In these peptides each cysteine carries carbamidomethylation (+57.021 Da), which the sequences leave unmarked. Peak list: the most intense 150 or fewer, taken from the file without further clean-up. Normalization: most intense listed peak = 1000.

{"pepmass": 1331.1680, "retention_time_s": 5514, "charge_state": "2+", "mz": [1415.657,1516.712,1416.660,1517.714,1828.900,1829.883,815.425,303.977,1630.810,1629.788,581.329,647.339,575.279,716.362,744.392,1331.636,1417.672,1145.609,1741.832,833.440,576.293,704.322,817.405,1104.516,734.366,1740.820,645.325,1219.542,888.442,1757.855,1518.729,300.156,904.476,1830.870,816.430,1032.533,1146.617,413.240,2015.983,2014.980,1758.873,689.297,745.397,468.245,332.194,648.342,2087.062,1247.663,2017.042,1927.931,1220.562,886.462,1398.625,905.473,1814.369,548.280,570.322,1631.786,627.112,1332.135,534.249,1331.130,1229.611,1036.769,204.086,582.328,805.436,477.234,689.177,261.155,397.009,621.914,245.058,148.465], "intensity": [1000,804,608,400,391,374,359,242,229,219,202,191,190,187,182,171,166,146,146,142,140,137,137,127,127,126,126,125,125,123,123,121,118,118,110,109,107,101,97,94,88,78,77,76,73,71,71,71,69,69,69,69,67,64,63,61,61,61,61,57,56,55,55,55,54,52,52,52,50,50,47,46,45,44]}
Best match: AVEIYASVAQLTPVDSEALENEANK
Probability: 99%
Molecular formula: C115H185N29O43 | Cleavages seen: 17 of 24 | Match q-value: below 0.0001 | From protein: Laminin subunit gamma-1 (LAMC1, F1MD77) | Protein positions: 1263-1287
Assignments:
261.155,y2+
332.194,y3+
575.279,y5+
704.322,y6+
817.405,y7+
888.442,y8+
1104.516,y10+
1219.542,y11+
1415.657,y13+
1516.712,y14+
1629.788,y15+
1757.855,y16+
1828.900,y17+
2014.980,y19+
300.156,b3+
413.240,b4+
647.339,b6+
734.366,b7+
833.440,b8+
904.476,b9+
1032.533,b10+
1145.609,b11+
2087.062,b20+
1398.625,y13-NH3+
1740.820,y16-NH3+
716.362,b7-H2O+
815.425,b8-H2O+
886.462,b9-H2O+
477.234,internal-EIYA
648.342,b6+ 13C
816.430,b8-H2O+ 13C
905.473,b9+ 13C
1146.617,b11+ 13C
1416.660,y13+ 13C
1417.672,y13+ 13C2
1517.714,y14+ 13C
1518.729,y14+ 13C2
1741.832,y16-NH3+ 13C
1758.873,y16+ 13C
2015.983,y19+ 13C

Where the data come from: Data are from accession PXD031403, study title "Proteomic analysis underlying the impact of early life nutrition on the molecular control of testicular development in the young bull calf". The sample originates from Bos taurus. Conditions of this sample: material: testes parenchyma. Digested with trypsin. Instrument = Q Exactive; fragmentation = HCD.